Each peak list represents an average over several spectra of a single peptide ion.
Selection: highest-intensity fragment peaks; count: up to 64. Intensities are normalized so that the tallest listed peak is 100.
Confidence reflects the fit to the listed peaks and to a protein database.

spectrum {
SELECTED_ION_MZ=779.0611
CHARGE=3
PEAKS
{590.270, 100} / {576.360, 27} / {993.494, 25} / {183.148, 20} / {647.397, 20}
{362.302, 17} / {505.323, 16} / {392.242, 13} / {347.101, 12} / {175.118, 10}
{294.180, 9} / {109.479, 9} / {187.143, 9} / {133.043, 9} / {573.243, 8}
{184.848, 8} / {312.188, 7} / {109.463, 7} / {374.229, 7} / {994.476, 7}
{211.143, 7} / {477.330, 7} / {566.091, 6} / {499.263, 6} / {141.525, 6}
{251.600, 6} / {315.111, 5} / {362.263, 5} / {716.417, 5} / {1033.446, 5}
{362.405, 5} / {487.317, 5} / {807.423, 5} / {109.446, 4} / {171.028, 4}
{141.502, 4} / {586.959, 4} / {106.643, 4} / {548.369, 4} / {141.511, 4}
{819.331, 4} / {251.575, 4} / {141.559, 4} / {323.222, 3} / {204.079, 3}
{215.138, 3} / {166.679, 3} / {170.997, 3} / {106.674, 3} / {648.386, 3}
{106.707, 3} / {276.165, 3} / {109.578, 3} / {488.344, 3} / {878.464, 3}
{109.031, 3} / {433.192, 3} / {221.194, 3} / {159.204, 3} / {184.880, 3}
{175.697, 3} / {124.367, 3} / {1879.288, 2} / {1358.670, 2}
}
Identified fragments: 175.118 = y1 +R, 276.165 = y2 +T, 590.270 = y5 +PGC(cam), 819.331 = y7 +ND, 1033.446 = y9 +TI, 392.242 = b1 +(itraq8)-S, 505.323 = b2 +L, 576.360 = b3 +A, 647.397 = b4 +A, 807.423 = b5 +C(cam), 878.464 = b6 +A, 993.494 = b7 +D, 573.243 = y5-NH3, 487.317 = b2-H2O, 477.330 = a2, 548.369 = a3, 183.148 = int. PI-CO, 187.143 = int. IT-CO, 211.143 = int. PI, 215.138 = int. IT, 294.180 = int. PIT-H2O, 312.188 = int. PIT, 315.111 = int. PGC(cam), 347.101 = int. C(cam)AD, 133.043 = imm. C(cam)
Best candidate: (itraq8)-SLAAC(cam)ADVPITINDPGC(cam)TR (very high, 99%)
PTMs: an iTRAQ 8-plex tag on the N-terminus, carbamidomethylation on C5 and carbamidomethylation on C17
Elemental formula: C90[13C]7H163N28[15N]O33S2
Cleavages seen: 12 of 18
Protein match: 3-phosphoshikimate 1-carboxyvinyltransferase, chloroplastic (At2g45300, P05466)
Position in protein: 486-504
Protein's organism: Arabidopsis thaliana

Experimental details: The sample was obtained from Arabidopsis thaliana. These are HCD spectra.